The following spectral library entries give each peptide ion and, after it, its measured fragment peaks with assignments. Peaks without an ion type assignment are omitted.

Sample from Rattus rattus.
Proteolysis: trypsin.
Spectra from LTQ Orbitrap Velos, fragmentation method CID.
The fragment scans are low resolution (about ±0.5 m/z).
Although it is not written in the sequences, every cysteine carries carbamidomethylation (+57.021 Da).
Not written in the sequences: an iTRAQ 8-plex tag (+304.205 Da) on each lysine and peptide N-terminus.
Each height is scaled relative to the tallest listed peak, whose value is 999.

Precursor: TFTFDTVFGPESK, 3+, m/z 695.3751
382.88[609] "y4^2+"
411.40[359] "y5^2+"
451.37[410] "y1"
484.91[562] "y6^2+"
500.34[191] "b6-H2O^2+"
509.41[203] "b6^2+"
538.33[374] "y2"
549.93[876] "b7-H2O^2+"
553.33[70] "b2"
558.98[288] "b7^2+"
623.45[72] "b8-H2O^2+"
632.23[216] "b8^2+"
651.97[119] "b9-H2O^2+"
654.46[61] "b3"
661.07[486] "b9^2+"
667.44[127] "y3"
764.53[999] "y4"
765.51[238] "y4 iso1"
801.51[58] "b4"
803.64[65] "y5-H2O"
817.72[125] "b12^2+"
821.55[753] "y5"
822.55[189] "y5 iso1"
968.59[585] "y6"
969.56[180] "y6 iso1"
999.56[236] "b6-H2O"
1000.58[79] "b6-H2O iso1"
1017.57[164] "b6"
1018.54[73] "b6 iso1"
1116.60[623] "b7"
1117.57[287] "b7 iso1"
1263.65[263] "b8"
1264.64[163] "b8 iso1"
1320.66[267] "b9"
1321.62[165] "b9 iso1"
ID confidence: confident

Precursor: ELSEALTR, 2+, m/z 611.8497
434.34[757] "b1"
435.36[96] "b1 iso1"
460.37[652] "y4"
461.36[94] "y4 iso1"
519.37[115] "a2"
547.36[225] "b2"
634.41[107] "b3"
676.44[479] "y6"
677.47[122] "y6 iso1"
745.48[119] "b4-H2O"
763.53[327] "b4"
764.59[117] "b4 iso1"
789.55[999] "y7"
790.55[329] "y7 iso1"
834.57[281] "b5"
947.65[210] "b6"
ID confidence: confident

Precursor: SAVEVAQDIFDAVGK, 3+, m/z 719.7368
451.41[177] "y1"
508.39[999] "y2"
509.36[160] "y2 iso1"
552.93[201] "b8^2+"
562.38[73] "b3"
607.50[319] "y3"
608.52[75] "y3 iso1"
609.56[349] "b9^2+"
678.54[99] "y4"
683.15[176] "b10^2+"
691.48[111] "b4"
731.66[41] "b11-H2O^2+"
740.66[371] "b11^2+"
776.17[656] "b12^2+"
790.53[188] "b5"
791.54[62] "b5 iso1"
793.55[128] "y5"
794.54[41] "y5 iso1"
825.75[267] "b13^2+"
854.29[80] "b14^2+"
861.58[99] "b6"
862.63[40] "b6 iso1"
940.62[126] "y6"
941.59[52] "y6 iso1"
989.62[84] "b7"
1104.60[151] "b8"
1105.61[64] "b8 iso1"
1217.69[101] "b9"
1218.67[52] "b9 iso1"
ID confidence: confident